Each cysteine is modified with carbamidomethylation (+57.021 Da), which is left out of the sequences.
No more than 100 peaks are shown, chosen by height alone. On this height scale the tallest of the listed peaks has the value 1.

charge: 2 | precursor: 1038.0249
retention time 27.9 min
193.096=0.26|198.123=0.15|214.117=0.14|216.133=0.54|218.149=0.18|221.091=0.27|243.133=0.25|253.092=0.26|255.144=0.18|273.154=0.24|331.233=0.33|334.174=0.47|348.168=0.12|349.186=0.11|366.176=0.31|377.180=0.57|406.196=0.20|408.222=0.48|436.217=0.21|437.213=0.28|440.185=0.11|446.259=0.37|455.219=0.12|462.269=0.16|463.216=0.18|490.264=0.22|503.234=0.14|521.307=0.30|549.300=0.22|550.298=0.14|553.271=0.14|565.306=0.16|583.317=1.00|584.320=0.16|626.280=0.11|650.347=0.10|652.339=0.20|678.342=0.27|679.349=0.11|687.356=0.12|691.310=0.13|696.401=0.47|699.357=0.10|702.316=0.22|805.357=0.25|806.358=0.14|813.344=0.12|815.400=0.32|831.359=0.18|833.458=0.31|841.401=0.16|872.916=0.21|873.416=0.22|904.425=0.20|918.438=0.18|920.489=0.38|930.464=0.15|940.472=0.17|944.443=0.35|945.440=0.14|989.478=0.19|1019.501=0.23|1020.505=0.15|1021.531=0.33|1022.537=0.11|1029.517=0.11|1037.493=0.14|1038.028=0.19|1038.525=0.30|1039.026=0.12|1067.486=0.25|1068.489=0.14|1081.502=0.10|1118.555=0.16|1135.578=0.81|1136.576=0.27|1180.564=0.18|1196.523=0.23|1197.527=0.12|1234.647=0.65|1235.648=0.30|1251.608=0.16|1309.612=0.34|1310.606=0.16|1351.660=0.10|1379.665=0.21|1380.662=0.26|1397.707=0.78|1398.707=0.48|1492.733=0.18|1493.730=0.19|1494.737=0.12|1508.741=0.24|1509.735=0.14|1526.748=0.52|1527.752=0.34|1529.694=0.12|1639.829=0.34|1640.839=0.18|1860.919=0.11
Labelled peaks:
int. GY-CO: 193.096
b2-H2O: 198.123
int. VN: 214.117
b2: 216.133
y2: 218.149
int. GY: 221.091
int. LE: 243.133
int. HD: 253.092
b3-H2O: 255.144
b3: 273.154
y3: 331.233
int. GYL: 334.174
int. KGY: 349.186
int. IHD: 366.176
int. YVN: 377.180
int. YLE: 406.196
a4: 408.222
b4: 436.217
int. HDLA: 437.213
int. NTSH: 440.185
y4: 446.259
int. KGYL: 462.269
int. GYLE: 463.216
int. HIHD: 503.234
a5: 521.307
b5: 549.300
b5 iso1: 550.298
y5-H2O: 565.306
y5: 583.317
y5 iso1: 584.320
a6: 650.347
b6: 678.342
b6 iso1: 679.349
y6: 696.401
y12²⁺: 699.357
b14²⁺: 815.400
y7: 833.458
b7: 841.401
b15²⁺: 872.916
b15²⁺ iso1: 873.416
y8: 920.489
y16²⁺: 930.464
b8: 940.472
y9: 1021.531
y9 iso1: 1022.537
parent-NH3²⁺: 1029.517
parent²⁺: 1038.028
parent²⁺ iso1: 1038.525
parent²⁺ iso2: 1039.026
y10-NH3: 1118.555
y10: 1135.578
y10 iso1: 1136.576
y11: 1234.647
y11 iso1: 1235.648
y12: 1397.707
y12 iso1: 1398.707
b13: 1492.733
b13 iso1: 1493.730
b13 iso2: 1494.737
y13-H2O: 1508.741
y13-H2O iso1: 1509.735
y13: 1526.748
y13 iso1: 1527.752
y14: 1639.829
y14 iso1: 1640.839
Peptide call: SKGYLEYVNTSHIHDLAK 0.99
Molecular formula: C93H143N25O29 | Theoretical neutral mass: 2074.0484 Da | Error: -6.3 ppm | Matched intensity: 75% | Backbone bonds with an ion: 15 of 17 | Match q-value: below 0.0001 | Protein match: Quinol:cytochrome C oxidoreductase (Fjoh_1639, A5FJE2) | Organism: Flavobacterium johnsoniae | Precursor neutral mass: 2074.035 Da

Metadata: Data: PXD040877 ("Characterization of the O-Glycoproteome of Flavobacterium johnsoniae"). Taxonomy: Flavobacterium johnsoniae UW101. Sample details: strain: UW101; material: soluble fraction; extract: SDS-PAGE gel bands, trypsin digest. The protease used was trypsin. Data were collected on Orbitrap Fusion Lumos.